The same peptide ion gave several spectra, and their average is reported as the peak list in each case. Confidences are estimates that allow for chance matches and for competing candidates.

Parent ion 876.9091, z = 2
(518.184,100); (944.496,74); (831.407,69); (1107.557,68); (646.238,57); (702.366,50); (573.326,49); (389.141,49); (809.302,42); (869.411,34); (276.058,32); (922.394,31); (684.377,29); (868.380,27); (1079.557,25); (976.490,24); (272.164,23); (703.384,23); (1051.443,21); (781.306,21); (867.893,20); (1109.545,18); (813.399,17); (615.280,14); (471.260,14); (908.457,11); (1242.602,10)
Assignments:
y2 +PR: 272.164
y5 +SLT: 573.326
y6 +E: 702.366
y7 +E: 831.407
y8 +L: 944.496
y9 +Y: 1107.557
b2 +C[Carbamidomethyl]D: 276.058
b3 +L: 389.141
b4 +E: 518.184
b5 +Q: 646.238
b6 +Y: 809.302
b7 +L: 922.394
b8 +E: 1051.443
y7-H2O: 813.399
a6: 781.306
prec-H2O 2+: 867.893
prec-NH3 2+: 868.380
What it could be: {"C[Carbamidomethyl]DLEQYLEESLTPR": "very high, 99%"}
PTMs: carbamidomethylation on C1; Formula: C74H117N19O28S; Monoisotopic mass: 1751.8036 Da; Explained intensity: 79%; Cleavages seen: 9 of 13; Residues whose order the peaks leave open: C1-D2, S10-T12, P13-R14

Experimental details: The specimen is from Zea mays. Fragmentation method: CID.